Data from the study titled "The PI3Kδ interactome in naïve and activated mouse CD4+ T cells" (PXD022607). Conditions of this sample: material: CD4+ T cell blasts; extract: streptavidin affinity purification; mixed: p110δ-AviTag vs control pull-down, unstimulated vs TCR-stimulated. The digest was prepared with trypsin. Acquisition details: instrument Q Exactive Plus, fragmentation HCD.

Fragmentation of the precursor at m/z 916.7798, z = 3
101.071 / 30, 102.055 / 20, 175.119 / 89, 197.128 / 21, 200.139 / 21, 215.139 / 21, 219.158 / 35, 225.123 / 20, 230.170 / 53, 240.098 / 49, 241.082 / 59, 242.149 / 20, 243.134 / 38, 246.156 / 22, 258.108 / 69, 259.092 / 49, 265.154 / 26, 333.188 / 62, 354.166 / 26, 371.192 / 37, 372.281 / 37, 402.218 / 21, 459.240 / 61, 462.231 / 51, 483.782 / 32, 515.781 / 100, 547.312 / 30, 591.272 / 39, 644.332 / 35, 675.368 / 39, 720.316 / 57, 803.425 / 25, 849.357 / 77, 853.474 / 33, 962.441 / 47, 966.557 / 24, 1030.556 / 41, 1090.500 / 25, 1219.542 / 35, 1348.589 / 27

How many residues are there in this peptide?
20 amino acid residues.

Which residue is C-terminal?
R = arginine.

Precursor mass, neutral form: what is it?
First m/z − 1.00728, then × 3: 2747.318 Da.

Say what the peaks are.
175.12: y1, 246.16: y2, 333.19: y3, 462.23: y4, 591.27: y5, 720.32: y6, 849.36: y7, 962.44: y8, 1090.50: y9, 1219.54: y10, 1348.59: y11, 547.31: b2, 675.37: b3, 803.43: b4, 402.22: b4^2, 459.24: b5^2, 1030.56: b6, 515.78: b6^2, 644.33: b8^2, 265.15: b2-H2O^2, 853.47: b5-CH4SO, 966.56: b6-CH4SO, 372.28: a1, 215.14: internal EL-CO, 225.12: internal EL-H2O, 240.10: internal QE-H2O, 241.08: internal EE-H2O, 242.15: internal IQ, 243.13: internal EL, 258.11: internal QE, 259.09: internal EE, 371.19: internal IQE, 101.07: immonium Q, 102.06: immonium E, 230.17: cleaved tag

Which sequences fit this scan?
* (tmt)-K(ac)M(ox)QQNIQELEEQLEEEESAR (prob. 90%)

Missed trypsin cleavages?
Count: 0.

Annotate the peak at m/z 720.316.
You are looking at y6 at m/z 720.316, which corresponds to the last 6 residues (EEESAR), charge 1+.